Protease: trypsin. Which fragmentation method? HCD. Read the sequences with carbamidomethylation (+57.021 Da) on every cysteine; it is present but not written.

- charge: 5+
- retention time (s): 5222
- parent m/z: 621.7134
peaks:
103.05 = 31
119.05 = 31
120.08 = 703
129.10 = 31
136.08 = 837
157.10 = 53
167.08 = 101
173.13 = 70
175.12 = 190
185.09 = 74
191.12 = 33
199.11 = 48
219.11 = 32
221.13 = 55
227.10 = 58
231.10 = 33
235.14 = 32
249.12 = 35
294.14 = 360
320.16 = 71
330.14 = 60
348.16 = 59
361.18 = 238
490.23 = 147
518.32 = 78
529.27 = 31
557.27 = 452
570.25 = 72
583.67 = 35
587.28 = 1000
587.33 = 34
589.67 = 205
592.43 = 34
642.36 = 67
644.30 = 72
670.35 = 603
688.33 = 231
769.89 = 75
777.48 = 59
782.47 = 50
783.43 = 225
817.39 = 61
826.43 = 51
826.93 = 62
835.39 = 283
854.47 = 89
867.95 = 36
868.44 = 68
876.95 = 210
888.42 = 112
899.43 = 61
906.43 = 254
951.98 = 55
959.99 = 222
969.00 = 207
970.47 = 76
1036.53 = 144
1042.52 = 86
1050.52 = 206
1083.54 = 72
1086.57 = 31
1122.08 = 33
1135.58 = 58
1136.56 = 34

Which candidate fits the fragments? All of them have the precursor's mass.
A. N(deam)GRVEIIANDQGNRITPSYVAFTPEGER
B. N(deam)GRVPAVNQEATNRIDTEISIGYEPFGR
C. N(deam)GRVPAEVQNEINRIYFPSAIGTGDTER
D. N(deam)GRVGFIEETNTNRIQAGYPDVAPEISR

A, i.e. N(deam)GRVEIIANDQGNRITPSYVAFTPEGER. Matching the b and y ions to the spectrum gives 19 for A, 2 for B, 1 for C and 2 for D.

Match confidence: high, 99%
Peak assignments: 120.08 is imm(F) | 136.08 is imm(Y) | 157.10 is internal-PS-CO | 167.08 is internal-PS-H2O | 175.12 is y1 | 185.09 is internal-PS | 191.12 is internal-AF-CO | 199.11 is internal-TP | 219.11 is internal-AF | 221.13 is internal-FT-CO | 227.10 is internal-PE | 249.12 is internal-FT | 294.14 is y5(2+) | 320.16 is internal-AFT | 330.14 is internal-PSY-H2O | 348.16 is internal-PSY | 361.18 is y3 | 490.23 is y4 | 529.27 is a5 | 557.27 is b5 | 570.25 is y5-NH3 | 587.28 is y5 | 642.36 is a6 | 670.35 is b6 | 688.33 is y6 | 769.89 is b14(2+) | 783.43 is b7 | 817.39 is y7-H2O | 826.43 is b15(2+) | 826.93 is b15(2+) M+1 | 835.39 is y7 | 854.47 is b8 | 867.95 is b16-H2O(2+) | 868.44 is b16-NH3(2+) | 876.95 is b16(2+) | 888.42 is y8-H2O | 906.43 is y8 | 959.99 is b18-H2O(2+) | 969.00 is b18(2+) | 1050.52 is b19(2+) | 1083.54 is b10 | 1135.58 is b21(2+)